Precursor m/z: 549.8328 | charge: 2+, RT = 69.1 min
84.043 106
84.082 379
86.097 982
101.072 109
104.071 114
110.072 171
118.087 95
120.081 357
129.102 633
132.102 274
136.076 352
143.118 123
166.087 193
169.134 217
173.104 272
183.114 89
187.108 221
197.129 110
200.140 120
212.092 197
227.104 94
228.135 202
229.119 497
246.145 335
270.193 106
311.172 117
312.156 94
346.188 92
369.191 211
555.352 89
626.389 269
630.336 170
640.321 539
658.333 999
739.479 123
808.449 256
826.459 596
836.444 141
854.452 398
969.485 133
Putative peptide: KLLAEALNQV
How sure: 99%
Other possibilities: nothing close
PTMs: none
Chemical formula: C49H87N13O15
Bond coverage: 5 of 9
Protein: Protein kinase C delta type (PRKCD, Q05655)
Taxon: Homo sapiens
Measured neutral mass: 1097.651 Da
Order not shown by the fragments: K1-E5
Interpreted peaks:
86.097	immonium L/I
229.119	y2-17
84.082	immonium K-17
246.145	y2
626.389	b6
228.135	y2-18
739.479	b7
101.072	immonium Q
84.043	immonium E-18
118.087	y1
555.352	b5

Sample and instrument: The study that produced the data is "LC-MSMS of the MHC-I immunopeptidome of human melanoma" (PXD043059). Origin (species): Homo sapiens. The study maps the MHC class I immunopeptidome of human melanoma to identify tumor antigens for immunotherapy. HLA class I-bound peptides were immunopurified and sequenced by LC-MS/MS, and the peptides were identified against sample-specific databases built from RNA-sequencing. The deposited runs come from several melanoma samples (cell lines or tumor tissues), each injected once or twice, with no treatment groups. Sample details: extract: MHC class I immunoprecipitated peptides. The samples were not digested with a protease. Note that the instrument was orbitrap.